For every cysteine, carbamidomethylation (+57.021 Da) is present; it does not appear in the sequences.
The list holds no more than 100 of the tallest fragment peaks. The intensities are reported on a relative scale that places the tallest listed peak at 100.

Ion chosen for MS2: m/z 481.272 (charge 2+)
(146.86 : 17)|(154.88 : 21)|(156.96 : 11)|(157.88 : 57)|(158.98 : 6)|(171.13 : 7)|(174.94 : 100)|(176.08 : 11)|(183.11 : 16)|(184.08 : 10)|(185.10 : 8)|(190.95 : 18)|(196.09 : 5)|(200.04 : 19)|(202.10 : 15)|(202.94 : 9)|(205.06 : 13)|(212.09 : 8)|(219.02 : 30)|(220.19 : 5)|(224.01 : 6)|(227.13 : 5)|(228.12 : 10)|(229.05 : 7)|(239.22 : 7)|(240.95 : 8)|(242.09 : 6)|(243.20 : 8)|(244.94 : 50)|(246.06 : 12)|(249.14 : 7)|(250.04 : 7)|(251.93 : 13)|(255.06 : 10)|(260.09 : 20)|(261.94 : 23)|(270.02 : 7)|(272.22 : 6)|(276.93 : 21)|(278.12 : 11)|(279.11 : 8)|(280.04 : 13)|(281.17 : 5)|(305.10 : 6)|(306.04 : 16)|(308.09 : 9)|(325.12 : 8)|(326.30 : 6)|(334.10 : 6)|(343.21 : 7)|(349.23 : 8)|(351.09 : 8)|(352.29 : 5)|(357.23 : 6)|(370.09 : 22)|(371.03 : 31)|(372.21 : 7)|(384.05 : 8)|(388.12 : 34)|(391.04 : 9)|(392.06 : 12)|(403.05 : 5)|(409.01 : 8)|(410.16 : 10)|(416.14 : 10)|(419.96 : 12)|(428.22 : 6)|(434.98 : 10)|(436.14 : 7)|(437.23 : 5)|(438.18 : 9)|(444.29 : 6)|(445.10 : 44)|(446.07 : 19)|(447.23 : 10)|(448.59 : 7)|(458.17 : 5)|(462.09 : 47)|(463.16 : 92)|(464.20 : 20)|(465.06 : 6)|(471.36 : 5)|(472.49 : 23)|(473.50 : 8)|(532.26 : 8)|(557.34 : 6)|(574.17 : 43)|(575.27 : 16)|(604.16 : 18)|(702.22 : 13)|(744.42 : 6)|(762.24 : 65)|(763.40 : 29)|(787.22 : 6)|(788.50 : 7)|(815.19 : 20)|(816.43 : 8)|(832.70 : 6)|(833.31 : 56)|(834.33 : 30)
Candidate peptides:
1. KASATDQLK (confidence 0.99)
Chemical formula: C40H72N12O15
Matched intensity: 25%
Protein match: ATP synthase subunit b (atpF, P0ABA2)
Position in protein: 58-66
Specificity: one end was not made by the enzyme
Annotated peaks:
* 146.86 = y1
* 200.04 = b2
* 260.09 = y2
* 270.02 = b3-NH3
* 370.09 = y3-H2O
* 388.12 = y3
* 574.17 = b6
* 575.27 = b6 M+1
* 604.16 = y5
* 702.22 = b7
* 762.24 = y7
* 763.40 = y7 M+1
* 833.31 = y8
* 834.33 = y8 M+1

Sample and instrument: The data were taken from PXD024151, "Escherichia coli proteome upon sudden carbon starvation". Material from Escherichia coli was analysed. Conditions of this sample: material: cells. Proteolysis was carried out with trypsin. MS instrument: LTQ Orbitrap Elite | fragmentation: CID. MS2 resolution: low (0.5 m/z tolerance).